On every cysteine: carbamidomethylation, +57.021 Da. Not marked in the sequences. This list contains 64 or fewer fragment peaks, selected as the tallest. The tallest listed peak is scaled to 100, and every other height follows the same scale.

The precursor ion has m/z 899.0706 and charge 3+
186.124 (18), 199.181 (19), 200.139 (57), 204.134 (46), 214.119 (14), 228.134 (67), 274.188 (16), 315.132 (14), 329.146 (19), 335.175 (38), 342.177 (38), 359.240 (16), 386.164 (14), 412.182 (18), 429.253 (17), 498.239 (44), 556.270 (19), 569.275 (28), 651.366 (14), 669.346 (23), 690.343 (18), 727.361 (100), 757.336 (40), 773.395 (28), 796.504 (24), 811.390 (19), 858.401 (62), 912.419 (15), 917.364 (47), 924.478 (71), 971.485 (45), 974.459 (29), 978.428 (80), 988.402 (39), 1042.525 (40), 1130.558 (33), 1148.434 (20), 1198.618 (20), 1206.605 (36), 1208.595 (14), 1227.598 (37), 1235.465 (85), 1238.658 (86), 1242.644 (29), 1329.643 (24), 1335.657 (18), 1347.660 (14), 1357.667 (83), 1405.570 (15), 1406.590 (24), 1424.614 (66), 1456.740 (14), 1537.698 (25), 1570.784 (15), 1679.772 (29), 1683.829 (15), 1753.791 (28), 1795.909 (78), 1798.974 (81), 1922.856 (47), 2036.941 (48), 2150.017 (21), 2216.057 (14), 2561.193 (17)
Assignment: QVFTDVGTGSLGQGLSCACGMAYMGK
Chance of being right: 99%
Alternative assignments: none
Chemical formula: C112H179N31O38S4; Calculated monoisotopic mass: 2694.1910 Da; Error: -0.4 ppm; Share of listed intensity explained: 28%; Protein match: transketolase (NEMVEDRAFT_v1g87200, A7RMW9); Location: 115-140; Species: Nematostella vectensis; Order not shown by the fragments: Q1-V2, F3-V6, G7-Q13, G20-M21, G25-K26
Assignments: 1235.465 is y11 | 228.134 is b2 | 200.139 is a2 | 917.364 is y8 | 204.134 is y2 | 498.239 is y4 | 757.336 is y7 | 988.402 is y9 | 335.175 is y3 | 974.459 is b10-18 | 569.275 is y5 | 1329.643 is b14-18 | 1148.434 is y10 | 186.124 is y2-18 | 690.343 is b6 | 1405.570 is y13 | 1347.660 is b14

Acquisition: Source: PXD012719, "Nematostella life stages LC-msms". The sample was sourced from Nematostella vectensis. Eggs dejellied with cysteine; lysis in 8 M urea/ammonium bicarbonate, DTT/iodoacetamide, trypsin digestion, C18 StageTip desalting; nanoUHPLC 180-min gradient on 50 cm PepMap C18, Q Exactive Plus, data-dependent top-15 HCD. The proteins underwent trypsin digestion. The peak lists were processed by MaxQuant, which moves fragments of known charge to their 1+ m/z.